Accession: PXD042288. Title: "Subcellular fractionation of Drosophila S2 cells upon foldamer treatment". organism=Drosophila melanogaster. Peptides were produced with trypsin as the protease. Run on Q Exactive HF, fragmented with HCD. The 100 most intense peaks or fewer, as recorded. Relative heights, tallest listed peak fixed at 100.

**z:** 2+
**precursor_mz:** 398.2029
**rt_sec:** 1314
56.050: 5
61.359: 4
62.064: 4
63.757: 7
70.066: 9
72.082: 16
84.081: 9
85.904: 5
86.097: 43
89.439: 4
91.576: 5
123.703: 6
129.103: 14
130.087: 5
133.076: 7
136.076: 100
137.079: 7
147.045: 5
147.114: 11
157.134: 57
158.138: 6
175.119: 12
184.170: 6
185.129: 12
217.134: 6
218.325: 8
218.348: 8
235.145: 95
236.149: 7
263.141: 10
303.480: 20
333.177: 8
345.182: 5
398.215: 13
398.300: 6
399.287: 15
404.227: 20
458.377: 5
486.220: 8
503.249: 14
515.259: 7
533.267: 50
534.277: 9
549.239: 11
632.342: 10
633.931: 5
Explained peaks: y1 = 175.119 | y4 = 404.227 | y5 = 533.267 | y6 = 632.342 | b2 = 263.141 | y5-H2O = 515.259 | a2 = 235.145 | immonium V = 72.082 | immonium Y = 136.076 | immonium Y isotope = 137.079 | a2 isotope = 236.149
Shortlist:
* YVESAAR	0.95
Modified residues: none
Monoisotopic mass: 794.3923 Da
Mass error: -1.3 ppm
Share of listed intensity explained: 48%
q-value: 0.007
Protein's organism: Drosophila melanogaster
Measured neutral mass: 794.391 Da
Stretches of unproven order: S4-A6